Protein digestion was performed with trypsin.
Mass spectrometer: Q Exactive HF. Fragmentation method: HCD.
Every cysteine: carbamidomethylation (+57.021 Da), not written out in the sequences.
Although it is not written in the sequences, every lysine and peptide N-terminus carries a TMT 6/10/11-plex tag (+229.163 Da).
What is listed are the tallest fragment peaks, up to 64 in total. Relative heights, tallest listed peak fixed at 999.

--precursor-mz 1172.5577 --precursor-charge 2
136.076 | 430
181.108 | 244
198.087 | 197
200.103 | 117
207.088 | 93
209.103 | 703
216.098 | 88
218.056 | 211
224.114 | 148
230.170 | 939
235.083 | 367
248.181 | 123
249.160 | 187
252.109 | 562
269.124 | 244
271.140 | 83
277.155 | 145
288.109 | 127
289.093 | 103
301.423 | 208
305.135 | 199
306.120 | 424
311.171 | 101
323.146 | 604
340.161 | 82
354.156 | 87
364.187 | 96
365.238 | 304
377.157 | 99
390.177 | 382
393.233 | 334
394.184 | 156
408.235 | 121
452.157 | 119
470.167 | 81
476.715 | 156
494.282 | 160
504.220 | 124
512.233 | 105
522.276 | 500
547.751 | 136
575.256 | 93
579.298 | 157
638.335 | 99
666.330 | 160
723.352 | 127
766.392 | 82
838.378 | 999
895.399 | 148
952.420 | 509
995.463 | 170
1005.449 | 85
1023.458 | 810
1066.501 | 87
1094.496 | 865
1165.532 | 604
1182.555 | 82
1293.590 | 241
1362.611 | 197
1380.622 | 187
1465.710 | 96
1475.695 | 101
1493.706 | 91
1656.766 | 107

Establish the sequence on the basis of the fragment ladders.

The precursor is at m/z 1172.5577, its charge is 2+, and its neutral mass is 2343.101 Da.

We read the y series from the C-terminus, starting from water plus a proton (19.018):
y 390.177: +371.159 = unidentified residues
y 504.220: +114.043 = N
y 575.256: +71.036 = A
From the last y ion to the whole peptide (MH+): 1768.85 = unidentified residues

b ladder, starting at 1.007 for a proton, read from the N-terminus:
b1 393.233: +392.226 = Y with the terminal +229.16
b2 522.276: +129.043 = E
b3 579.298: +57.022 = G
b4 666.330: +87.032 = S
b5 723.352: +57.022 = G
b6 838.378: +115.026 = D
b7 895.399: +57.021 = G
b8 952.420: +57.021 = G
b9 1023.458: +71.038 = A
b10 1094.496: +71.038 = A
b11 1165.532: +71.036 = A
b12 1293.590: +128.058 = Q
b13 1380.622: +87.032 = S
b14 1493.706: +113.084 = L/I
b15 1656.766: +163.060 = Y

Between the cleavages of b 1656.766 and y 575.256, by the precursor mass: 113.09 = L/I

What the steps support is YEGSGDGGAAAQSLYLAN[371.159]; they leave the rest open. I and L are not distinguished.

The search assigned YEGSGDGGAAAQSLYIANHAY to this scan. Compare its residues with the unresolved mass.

- HAY: calculated 371.159, observed 371.159
The peptide's calculated mass is 2343.097 Da.

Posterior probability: 0.99
Fragment ions: 838.378 = b6, 230.170 = cleaved tag, 1094.496 = b10, 1023.458 = b9, 209.103 = internal HA, 1165.532 = b11, 323.146 = internal ANH, 252.109 = internal NH, 952.420 = b8, 522.276 = b2, 136.076 = Imm-Y, 390.177 = y3, 393.233 = b1, 365.238 = a1, 181.108 = internal HA-CO, 1293.590 = b12, 198.087 = internal QS-H2O, 1362.611 = b13-H2O, 249.160 = internal LY-CO, 1380.622 = b13, 995.463 = a9, 494.282 = a2, 666.330 = b4, 579.298 = b3, 394.184 = internal ANHA, 224.114 = internal NH-CO, 895.399 = b7, 277.155 = internal LY, 723.352 = b5, 504.220 = y4, 200.103 = internal AQ, 1656.766 = b15, 1475.695 = b14-H2O, 638.335 = a4, 1465.710 = a14, 364.187 = internal SLY, 575.256 = y5, 1493.706 = b14, 216.098 = internal QS, 1066.501 = a10, 1005.449 = b9-H2O, 271.140 = internal AAQ